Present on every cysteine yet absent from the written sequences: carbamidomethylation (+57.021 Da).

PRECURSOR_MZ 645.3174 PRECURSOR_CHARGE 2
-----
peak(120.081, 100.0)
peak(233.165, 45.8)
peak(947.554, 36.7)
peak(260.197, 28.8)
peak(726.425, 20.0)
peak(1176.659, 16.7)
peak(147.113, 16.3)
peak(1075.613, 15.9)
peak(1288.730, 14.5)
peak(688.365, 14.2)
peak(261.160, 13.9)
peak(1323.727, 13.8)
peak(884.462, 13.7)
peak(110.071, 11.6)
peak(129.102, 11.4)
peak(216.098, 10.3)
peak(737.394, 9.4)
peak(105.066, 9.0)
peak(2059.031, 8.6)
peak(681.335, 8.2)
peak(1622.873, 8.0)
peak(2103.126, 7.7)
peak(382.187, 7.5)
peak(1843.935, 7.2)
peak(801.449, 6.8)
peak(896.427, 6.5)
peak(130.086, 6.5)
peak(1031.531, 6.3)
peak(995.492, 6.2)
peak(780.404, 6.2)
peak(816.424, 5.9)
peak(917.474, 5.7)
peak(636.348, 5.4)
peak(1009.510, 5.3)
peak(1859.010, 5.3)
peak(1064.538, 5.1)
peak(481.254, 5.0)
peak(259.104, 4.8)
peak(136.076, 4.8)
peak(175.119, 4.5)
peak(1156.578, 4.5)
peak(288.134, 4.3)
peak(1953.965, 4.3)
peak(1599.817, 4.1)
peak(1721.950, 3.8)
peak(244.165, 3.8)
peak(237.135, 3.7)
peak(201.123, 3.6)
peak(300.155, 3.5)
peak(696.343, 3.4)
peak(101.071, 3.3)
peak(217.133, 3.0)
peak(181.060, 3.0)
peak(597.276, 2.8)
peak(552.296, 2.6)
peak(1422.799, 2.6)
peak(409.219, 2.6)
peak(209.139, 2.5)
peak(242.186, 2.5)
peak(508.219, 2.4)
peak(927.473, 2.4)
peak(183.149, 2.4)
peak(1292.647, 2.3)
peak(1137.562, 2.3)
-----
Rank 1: SGNFFTNLFSR
Confidence: near certain
Other contenders: none
PTMs: none; Chemical formula: C59H84N16O17; Bonds covered: 6 of 10; Observed mass: 1288.620 Da; Order taken from the database: S1-N3, N7-L8, F9-S10
Peak identities: Imm-F at 120.08; y1 at 175.12; b3 at 259.10; y3 at 409.22; y5 at 636.35; y6 at 737.39; y7 at 884.46; y8 at 1031.53

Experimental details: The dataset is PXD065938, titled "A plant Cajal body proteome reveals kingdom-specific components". The biological material was derived from Nicotiana benthamiana. The sample: material: leaf nuclear fractions and isolated Cajal bodies; extract: fluorescence-activated sorted nuclei and particles, crosslink reversed; method: label-free, Orbitrap Exploris 480, top20 HCD; pooled peak list. Proteins were proteolysed with trypsin. Fragment m/z values are singly charged equivalents where a charge could be assigned, and as recorded otherwise.